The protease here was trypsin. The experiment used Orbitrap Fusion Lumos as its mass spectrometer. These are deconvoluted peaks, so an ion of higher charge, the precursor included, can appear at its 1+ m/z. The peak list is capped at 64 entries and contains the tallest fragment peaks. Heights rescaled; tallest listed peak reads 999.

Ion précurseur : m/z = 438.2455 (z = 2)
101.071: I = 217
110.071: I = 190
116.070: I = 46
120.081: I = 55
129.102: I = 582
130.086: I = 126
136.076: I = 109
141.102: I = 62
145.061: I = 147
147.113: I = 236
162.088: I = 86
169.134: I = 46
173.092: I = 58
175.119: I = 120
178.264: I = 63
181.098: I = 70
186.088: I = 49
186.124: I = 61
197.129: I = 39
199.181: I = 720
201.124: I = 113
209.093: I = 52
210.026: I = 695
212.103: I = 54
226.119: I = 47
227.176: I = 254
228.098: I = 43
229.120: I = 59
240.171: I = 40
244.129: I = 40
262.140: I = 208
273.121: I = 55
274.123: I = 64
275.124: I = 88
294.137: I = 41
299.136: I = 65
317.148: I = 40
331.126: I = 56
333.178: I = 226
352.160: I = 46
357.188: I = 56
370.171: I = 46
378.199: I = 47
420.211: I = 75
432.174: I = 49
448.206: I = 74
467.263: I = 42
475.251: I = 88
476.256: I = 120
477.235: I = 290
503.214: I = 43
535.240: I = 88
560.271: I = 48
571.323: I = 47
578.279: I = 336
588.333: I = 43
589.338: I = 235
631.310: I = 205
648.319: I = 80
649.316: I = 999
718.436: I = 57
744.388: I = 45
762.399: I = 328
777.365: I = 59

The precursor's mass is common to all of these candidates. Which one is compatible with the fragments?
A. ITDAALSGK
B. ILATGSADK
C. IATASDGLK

Answer: B (ILATGSADK).

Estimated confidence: 99%
Fragment ions: {"129.102": "y1-H2O", "130.086": "y1-NH3", "145.061": "internal GS", "147.113": "y1", "173.092": "internal AT", "199.181": "a2", "227.176": "b2", "244.129": "y2-H2O", "262.140": "y2", "317.148": "internal ATGS", "331.126": "internal GSAD", "333.178": "y3", "420.211": "y4", "477.235": "y5", "560.271": "y6-H2O", "578.279": "y6", "631.310": "y7-H2O", "649.316": "y7", "744.388": "y8-H2O", "762.399": "y8"}